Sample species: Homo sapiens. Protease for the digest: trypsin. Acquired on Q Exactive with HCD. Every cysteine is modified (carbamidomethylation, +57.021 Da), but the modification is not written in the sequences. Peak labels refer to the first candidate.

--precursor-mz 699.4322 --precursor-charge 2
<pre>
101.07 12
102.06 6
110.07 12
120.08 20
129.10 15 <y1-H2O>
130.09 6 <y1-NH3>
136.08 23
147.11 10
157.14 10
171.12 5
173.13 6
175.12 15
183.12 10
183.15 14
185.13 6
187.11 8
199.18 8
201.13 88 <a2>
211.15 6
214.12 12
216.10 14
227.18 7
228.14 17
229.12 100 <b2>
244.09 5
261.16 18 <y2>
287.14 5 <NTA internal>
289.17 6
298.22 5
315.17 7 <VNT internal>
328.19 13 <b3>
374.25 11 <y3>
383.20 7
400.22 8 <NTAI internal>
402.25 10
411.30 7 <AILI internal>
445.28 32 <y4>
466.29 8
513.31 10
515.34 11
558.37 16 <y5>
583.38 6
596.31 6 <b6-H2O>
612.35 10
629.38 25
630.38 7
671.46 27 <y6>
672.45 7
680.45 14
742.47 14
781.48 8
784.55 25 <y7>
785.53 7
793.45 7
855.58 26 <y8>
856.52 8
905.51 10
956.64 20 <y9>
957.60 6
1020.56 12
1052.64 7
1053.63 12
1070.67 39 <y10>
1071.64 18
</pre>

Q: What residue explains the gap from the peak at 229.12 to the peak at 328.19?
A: The step is 99.07; valine (V) has residue mass 99.07 and matches it.

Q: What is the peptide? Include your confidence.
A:
#1 DLVNTAILIALNK, probability 99%

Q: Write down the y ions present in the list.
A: y2, y3, y4, y5, y6, y7, y8, y9 and y10.

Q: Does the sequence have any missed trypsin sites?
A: Zero missed sites.